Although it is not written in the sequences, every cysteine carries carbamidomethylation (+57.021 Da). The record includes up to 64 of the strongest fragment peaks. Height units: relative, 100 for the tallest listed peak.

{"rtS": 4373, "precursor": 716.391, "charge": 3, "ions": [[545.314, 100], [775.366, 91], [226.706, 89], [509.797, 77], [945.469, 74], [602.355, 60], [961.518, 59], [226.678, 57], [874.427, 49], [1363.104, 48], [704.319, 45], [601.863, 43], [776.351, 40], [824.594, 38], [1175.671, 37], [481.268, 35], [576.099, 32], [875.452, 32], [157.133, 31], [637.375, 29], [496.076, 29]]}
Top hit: KPPARPSAAAAAIAVAAAEEER
Confidence in the match: highly likely
Mods: none
Chemical formula: C92H155N29O30
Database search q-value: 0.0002
Stretches of unproven order: K1-P2, P3-A11, A17-R22
Assignments:
b11(2+): 509.797
b12(2+): 545.314
b13(2+): 601.863
b14(2+): 637.375
y6: 704.319
y7: 775.366
y8: 874.427
y9: 945.469
y20(2+): 961.518

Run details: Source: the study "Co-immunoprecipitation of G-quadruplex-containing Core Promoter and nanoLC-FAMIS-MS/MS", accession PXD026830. Source species: Homo sapiens. Sample conditions: strain: HEK293T; material: nuclear extract; extract: pull-down with biotinylated G4-containing core promoter DNA; treatment: TMPyP4; dose: 20 µM. Proteolytic enzyme: trypsin. Instrument = Orbitrap Exploris 480; fragmentation = HCD.